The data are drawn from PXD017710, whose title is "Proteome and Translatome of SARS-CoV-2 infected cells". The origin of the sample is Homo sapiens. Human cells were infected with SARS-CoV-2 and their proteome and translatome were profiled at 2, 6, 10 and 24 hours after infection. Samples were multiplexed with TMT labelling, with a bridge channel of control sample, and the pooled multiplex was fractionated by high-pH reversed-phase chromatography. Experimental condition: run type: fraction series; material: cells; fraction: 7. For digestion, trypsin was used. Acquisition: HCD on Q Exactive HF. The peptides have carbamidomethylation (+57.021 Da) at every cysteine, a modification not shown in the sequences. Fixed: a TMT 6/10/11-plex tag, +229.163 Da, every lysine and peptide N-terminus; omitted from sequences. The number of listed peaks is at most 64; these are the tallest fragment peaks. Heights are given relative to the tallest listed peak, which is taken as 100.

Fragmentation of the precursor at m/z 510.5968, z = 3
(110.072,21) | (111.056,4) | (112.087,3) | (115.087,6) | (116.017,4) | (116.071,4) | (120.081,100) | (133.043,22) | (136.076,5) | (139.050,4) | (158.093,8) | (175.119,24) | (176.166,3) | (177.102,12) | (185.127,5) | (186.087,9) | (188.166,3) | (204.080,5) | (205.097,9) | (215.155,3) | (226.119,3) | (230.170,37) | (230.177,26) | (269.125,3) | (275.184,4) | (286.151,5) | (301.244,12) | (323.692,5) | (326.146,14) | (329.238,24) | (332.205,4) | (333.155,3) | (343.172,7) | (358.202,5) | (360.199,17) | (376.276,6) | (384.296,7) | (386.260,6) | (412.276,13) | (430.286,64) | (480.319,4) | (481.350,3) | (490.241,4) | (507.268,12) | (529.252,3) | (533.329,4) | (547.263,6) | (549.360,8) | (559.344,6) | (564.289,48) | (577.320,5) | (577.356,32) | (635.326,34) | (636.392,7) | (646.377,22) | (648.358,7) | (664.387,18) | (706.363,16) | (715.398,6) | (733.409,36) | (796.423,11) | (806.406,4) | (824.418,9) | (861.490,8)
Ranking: {"VTFSCAAGFGQR": "99%"}
Monoisotopic mass: 1528.7659 Da
Precursor error: +1.7 ppm
Explained intensity: 73%
Stretches of unproven order: G10-Q11
Fragment matches: Imm-R-NH3 112.087, Imm-F 120.081, Imm-C(cam) 133.043, y1-NH3+ 158.093, y1+ 175.119, GF-CO internal 177.102, GQ internal 186.087, GF internal 205.097, intact tag 230.170, y2-NH3+ 286.151, a1+ 301.244, b1+ 329.238, FGQ internal 333.155, y3-NH3+ 343.172, y3+ 360.199, b2-H2O+ 412.276, b2+ 430.286, y4-NH3+ 490.241, y4+ 507.268, y5-NH3+ 547.263, a3+ 549.360, b3-H2O+ 559.344, y5+ 564.289, b3+ 577.356, y6+ 635.326, a4+ 636.392, b4-H2O+ 646.377, b4+ 664.387, y7+ 706.363, a5+ 796.423, b5-H2O+ 806.406, b5+ 824.418